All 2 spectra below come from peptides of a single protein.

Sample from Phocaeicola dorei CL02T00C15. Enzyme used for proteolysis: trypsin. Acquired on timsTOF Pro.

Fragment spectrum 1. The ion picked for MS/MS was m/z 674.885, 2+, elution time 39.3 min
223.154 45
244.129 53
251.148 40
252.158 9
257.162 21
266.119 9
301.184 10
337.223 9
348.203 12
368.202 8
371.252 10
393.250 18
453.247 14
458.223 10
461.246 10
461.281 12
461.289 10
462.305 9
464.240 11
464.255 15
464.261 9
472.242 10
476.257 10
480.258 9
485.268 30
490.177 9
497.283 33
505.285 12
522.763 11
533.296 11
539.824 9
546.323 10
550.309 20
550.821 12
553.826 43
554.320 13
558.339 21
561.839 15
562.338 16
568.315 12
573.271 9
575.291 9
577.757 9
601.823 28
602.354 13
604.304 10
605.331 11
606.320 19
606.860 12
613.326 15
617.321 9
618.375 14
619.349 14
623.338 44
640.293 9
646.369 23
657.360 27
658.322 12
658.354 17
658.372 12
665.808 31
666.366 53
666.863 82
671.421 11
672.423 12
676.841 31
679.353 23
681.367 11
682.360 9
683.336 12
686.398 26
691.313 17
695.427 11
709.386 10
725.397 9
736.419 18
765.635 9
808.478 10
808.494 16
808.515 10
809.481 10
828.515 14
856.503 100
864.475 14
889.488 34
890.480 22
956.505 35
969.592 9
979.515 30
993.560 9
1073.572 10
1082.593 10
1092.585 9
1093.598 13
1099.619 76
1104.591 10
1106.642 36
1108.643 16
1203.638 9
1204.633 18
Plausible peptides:
  KQLDQLTEFVK (strong)
Peak identities: 257.16 -> b_2, 393.25 -> y_3, 485.27 -> b_4, 601.82 -> b_10++, 605.33 -> y_5-H2O, 606.32 -> y_5-NH3, 613.33 -> b_5, 623.34 -> y_5, 666.37 -> prec-NH3++, 666.86 -> prec-NH3++ isotope, 709.39 -> b_6-NH3, 736.42 -> y_6, 864.48 -> y_7, 956.51 -> b_8, 979.52 -> y_8, 1092.59 -> y_9, 1203.64 -> y_10-NH3

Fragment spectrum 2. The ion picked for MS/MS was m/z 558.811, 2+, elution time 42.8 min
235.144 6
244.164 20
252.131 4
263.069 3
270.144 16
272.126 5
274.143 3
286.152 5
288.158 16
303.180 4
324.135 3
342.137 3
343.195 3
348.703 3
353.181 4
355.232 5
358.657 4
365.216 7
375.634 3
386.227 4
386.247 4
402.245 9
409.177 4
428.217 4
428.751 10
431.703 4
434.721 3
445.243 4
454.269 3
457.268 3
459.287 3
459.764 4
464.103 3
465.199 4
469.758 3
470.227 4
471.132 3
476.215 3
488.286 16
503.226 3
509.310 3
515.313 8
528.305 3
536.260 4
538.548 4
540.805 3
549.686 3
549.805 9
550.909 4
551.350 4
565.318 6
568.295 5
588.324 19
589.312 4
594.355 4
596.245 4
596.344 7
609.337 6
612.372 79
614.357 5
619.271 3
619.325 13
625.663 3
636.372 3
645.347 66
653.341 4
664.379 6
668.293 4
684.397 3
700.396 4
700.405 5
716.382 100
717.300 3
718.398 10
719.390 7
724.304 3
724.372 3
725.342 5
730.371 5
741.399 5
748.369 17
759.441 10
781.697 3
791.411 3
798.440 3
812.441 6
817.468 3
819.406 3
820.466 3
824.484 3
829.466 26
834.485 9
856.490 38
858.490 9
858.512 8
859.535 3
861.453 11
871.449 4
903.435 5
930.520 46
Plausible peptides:
  SVTLAGWVQR (very strong)
Peak identities: 270.14 -> b_3-H2O, 286.15 -> y_2-NH3, 288.16 -> b_3, 303.18 -> y_2, 343.20 -> internal TLAG, 402.25 -> y_3, 454.27 -> b_5-H2O, 549.81 -> prec-H2O++, 588.32 -> y_4, 645.35 -> y_5, 716.38 -> y_6, 812.44 -> y_7-NH3, 829.47 -> y_7, 930.52 -> y_8

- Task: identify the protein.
  Aspartate--tRNA ligase (aspS, A0A5C6L854).

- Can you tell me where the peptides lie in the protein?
  SVTLAGWVQR (18-27), KQLDQLTEFVK (330-340).

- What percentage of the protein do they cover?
  covered=21; length=587 residues; coverage=4%